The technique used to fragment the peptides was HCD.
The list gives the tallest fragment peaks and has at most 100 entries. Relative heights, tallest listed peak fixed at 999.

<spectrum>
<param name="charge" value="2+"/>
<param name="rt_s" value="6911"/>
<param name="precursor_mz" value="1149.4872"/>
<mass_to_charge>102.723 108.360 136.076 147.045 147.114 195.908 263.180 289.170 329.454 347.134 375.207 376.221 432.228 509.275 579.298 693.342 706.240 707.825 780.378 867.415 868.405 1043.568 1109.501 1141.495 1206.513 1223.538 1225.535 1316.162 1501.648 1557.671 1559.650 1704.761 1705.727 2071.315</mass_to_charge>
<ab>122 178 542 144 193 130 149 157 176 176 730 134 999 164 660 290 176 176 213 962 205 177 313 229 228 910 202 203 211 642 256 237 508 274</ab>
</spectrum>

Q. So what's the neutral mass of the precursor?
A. 2296.960 Da, obtained as 2 × (m/z − 1.00728).

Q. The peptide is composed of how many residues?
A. Number of residues: 21.

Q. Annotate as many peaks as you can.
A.
147.114: y1 +K
375.207: y3 +PM
432.228: y4 +G
579.298: y5 +F
693.342: y6 +N
780.378: y7 +S
867.415: y8 +S
1109.501: y10 +NQ
1223.538: y11 +N
1557.671: y14 +GNY
1704.761: y15 +F
1206.513: y11-17
347.134: b4-18
136.076: imm Y

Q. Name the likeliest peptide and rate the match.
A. GGSYNDFGNYNNQSSNFGPMK - very strong

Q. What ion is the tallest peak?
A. The peak at m/z 432.228 belongs to y4, i.e. the last 4 residues (GPMK), charge 1+.

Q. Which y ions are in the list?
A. y1, y3, y4, y5, y6, y7, y8, y10, y11, y14 and y15.